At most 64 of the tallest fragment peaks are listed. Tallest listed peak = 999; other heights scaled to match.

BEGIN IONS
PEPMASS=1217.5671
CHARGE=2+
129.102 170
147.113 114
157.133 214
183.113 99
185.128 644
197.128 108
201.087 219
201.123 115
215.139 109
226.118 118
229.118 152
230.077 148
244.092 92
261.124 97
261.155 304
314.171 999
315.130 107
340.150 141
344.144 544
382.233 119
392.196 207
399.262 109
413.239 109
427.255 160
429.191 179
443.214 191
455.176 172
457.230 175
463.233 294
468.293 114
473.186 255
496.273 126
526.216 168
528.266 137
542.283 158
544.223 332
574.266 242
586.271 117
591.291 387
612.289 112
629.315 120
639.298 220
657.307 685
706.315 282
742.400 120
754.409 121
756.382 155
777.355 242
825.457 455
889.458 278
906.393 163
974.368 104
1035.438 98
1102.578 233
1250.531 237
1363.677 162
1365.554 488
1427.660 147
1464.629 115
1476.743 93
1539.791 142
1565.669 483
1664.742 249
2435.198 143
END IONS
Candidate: LAEIDDIVTVDTNEEADQAMNK, near certain
Mods: none
Precursor error: -0.8 ppm
Bonds covered: 19 of 21
Measured neutral mass: 2433.120 Da
Peaks accounted for:
- 129.102: y1-18
- 147.113: y1
- 157.133: a2
- 183.113: int VT-18
- 185.128: b2
- 201.087: int AE
- 201.123: int VT
- 229.118: int ID
- 244.092: int NE
- 261.155: y2
- 314.171: b3
- 315.130: int ADQ
- 344.144: int IDD
- 392.196: y3
- 399.262: a4
- 427.255: b4
- 443.214: int DDIV
- 457.230: int IDDI
- 463.233: y4
- 473.186: int EIDD
- 542.283: b5
- 574.266: y5-17
- 591.291: y5
- 629.315: a6
- 639.298: b6-18
- 657.307: b6
- 706.315: y6
- 777.355: y7
- 906.393: y8
- 1035.438: y9
- 1250.531: y11
- 1365.554: y12
- 1464.629: y13
- 1565.669: y14
- 1664.742: y15

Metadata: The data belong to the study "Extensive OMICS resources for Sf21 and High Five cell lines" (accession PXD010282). The study covers Spodoptera frugiperda and Trichoplusia ni. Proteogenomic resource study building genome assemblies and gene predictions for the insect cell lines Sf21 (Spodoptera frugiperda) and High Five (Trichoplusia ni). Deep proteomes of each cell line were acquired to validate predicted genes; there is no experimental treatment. Sample details: strain: Sf21; material: cells; extract: tryptic peptides, high pH reversed-phase prefractionated; method: MaxQuant Andromeda peak list, HCD FTMS. Enzyme used for proteolysis: trypsin. Peaks come from MaxQuant's processed lists, in which most multiply charged fragments are given as 1+.